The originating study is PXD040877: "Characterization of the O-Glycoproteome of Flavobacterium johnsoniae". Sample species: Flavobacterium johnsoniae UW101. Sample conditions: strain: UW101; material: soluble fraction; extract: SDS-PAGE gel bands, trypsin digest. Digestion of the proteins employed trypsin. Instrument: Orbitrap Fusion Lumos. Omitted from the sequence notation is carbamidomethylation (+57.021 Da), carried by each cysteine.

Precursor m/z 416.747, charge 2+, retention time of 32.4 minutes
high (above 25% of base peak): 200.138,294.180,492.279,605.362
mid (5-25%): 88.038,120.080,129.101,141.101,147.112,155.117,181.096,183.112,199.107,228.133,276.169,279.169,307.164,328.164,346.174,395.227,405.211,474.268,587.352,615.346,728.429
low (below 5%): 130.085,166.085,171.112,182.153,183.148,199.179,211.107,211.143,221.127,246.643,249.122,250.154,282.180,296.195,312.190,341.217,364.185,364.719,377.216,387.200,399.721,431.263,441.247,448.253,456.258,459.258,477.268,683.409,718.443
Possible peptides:
#1 NIIPTFK (secure)
Mods: none; Share of listed intensity explained: 77%; Bonds covered: 6 of 6; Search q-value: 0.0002; Measured neutral mass: 831.479 Da; Order not shown by the fragments: none
Peak annotations:
147.11 y_1 +K
294.18 y_2 +F
395.23 y_3 +T
492.28 y_4 +P
246.64 y_4(2+)
605.36 y_5 +I
718.44 y_6 +I
228.13 b_2 +NI
341.22 b_3 +I
129.10 y_1-H2O
130.09 y_1-NH3
276.17 y_2-H2O
377.22 y_3-H2O
474.27 y_4-H2O
587.35 y_5-H2O
211.11 b_2-NH3
200.14 a_2
171.11 int. PT-CO
181.10 int. PT-H2O
183.15 int. IP-CO
199.11 int. PT
211.14 int. IP
221.13 int. TF-CO
249.12 int. TF
312.19 int. IPT
328.16 int. PTF-H2O
346.17 int. PTF
459.26 int. IPTF
120.08 immonium F